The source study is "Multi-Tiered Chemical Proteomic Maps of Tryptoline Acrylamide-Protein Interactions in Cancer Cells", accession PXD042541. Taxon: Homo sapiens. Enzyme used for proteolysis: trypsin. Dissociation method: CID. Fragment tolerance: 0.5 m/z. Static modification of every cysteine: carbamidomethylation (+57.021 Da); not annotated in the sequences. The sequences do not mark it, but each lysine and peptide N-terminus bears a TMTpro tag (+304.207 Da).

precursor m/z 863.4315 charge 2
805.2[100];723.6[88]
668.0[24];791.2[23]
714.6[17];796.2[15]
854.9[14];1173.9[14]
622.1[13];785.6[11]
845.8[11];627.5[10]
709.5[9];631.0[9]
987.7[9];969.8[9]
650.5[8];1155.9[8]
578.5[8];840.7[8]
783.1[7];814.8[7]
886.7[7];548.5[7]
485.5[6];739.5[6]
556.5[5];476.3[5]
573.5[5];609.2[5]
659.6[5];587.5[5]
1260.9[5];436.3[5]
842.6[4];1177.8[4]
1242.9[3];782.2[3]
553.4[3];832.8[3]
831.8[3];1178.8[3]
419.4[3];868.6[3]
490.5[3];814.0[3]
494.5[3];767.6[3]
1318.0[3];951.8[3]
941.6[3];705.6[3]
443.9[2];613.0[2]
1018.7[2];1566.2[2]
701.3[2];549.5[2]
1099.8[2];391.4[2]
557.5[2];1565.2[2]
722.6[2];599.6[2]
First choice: NAHSATTWSGQYV, 99%
PTMs: only the fixed ones
Elemental formula: C70[13C]7H113N19[15N]2O24
Error: +2.4 ppm
Precursor neutral mass: 1724.848 Da
Termini: one end was not made by the enzyme
Peaks accounted for:
  553.4 y5
  739.5 y6
  840.7 y7
  941.6 y8
  1099.8 y10
  419.4 b1
  490.5 b2
  627.5 b3
  714.6 b4
  785.6 b5
  886.7 b6
  987.7 b7
  1173.9 b8
  1260.9 b9
  631.0 b9^2
  1318.0 b10
  723.6 b11^2
  805.2 b12^2
  767.6 b5-18
  868.6 b6-18
  969.8 b7-18
  1155.9 b8-18
  1242.9 b9-18
  622.1 b9-18^2
  650.5 b10-18^2
  796.2 b12-18^2
  599.6 a3
  854.9 p-18^2